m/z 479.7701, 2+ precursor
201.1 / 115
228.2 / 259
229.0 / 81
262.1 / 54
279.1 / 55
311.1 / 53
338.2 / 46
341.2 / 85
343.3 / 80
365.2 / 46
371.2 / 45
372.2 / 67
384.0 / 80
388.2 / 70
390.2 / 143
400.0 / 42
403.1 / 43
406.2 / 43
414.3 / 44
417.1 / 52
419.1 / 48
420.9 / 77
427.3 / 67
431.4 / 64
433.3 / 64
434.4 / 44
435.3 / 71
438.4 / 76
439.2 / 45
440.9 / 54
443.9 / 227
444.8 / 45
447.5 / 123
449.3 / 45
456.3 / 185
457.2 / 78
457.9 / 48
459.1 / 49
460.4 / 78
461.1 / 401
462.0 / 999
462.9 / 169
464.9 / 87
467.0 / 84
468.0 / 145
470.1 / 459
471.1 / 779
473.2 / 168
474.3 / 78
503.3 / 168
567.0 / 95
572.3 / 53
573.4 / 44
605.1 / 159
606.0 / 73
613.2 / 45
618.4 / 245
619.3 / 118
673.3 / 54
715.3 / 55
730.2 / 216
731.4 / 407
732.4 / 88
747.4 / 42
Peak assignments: 228.2 b2; 262.1 y2; 341.2 b3; 390.2 y3; 456.3 b4; 457.2 b4 13C; 471.1 p-H2O^2; 503.3 y4; 618.4 y5; 619.3 y5 13C; 731.4 y6; 732.4 y6 13C
Suggested sequence: LNIDLQSR (prob. 99%)
Modified residues: none; Chemical formula: C40H71N13O14; Calculated mass: 957.5243 Da; Explained intensity: 32%; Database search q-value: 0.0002; Protein's organism: Hathewaya histolytica; Measured neutral mass: 957.526 Da; Order not fixed by the main ion series: L1-N2, S7-R8

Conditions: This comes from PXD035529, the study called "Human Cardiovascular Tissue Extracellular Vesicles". Conditions of this sample: organism: Homo sapiens; material: carotid artery tissue extracellular vesicles. The proteins underwent trypsin digestion. Fragmentation: CID; instrument: Orbitrap Fusion Lumos. MS2 resolution: low (0.5 m/z tolerance).